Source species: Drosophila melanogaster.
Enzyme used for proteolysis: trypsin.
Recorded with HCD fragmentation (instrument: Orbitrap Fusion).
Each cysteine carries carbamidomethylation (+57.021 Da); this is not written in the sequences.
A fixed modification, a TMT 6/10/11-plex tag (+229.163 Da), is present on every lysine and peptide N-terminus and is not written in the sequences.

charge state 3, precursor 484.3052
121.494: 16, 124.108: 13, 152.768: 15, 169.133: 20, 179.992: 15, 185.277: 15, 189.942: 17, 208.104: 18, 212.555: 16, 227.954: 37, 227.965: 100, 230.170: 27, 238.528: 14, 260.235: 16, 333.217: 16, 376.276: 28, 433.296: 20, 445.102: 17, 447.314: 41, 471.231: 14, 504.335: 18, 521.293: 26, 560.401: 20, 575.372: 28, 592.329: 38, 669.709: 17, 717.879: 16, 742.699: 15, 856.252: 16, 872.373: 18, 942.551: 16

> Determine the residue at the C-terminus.
Lysine, K.

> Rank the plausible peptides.
* QYALVSLAK (confidence 98%)

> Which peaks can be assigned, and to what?
230.170 (cleaved tag), 376.276 (y1), 447.314 (y2), 521.293 (b2), 560.401 (y3), 592.329 (b3)

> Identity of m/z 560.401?
You are looking at y3 at m/z 560.401, which corresponds to the last 3 residues (LAK), charge 1+.

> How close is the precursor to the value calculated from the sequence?
Expected m/z 484.3060; deviation -1.6 ppm.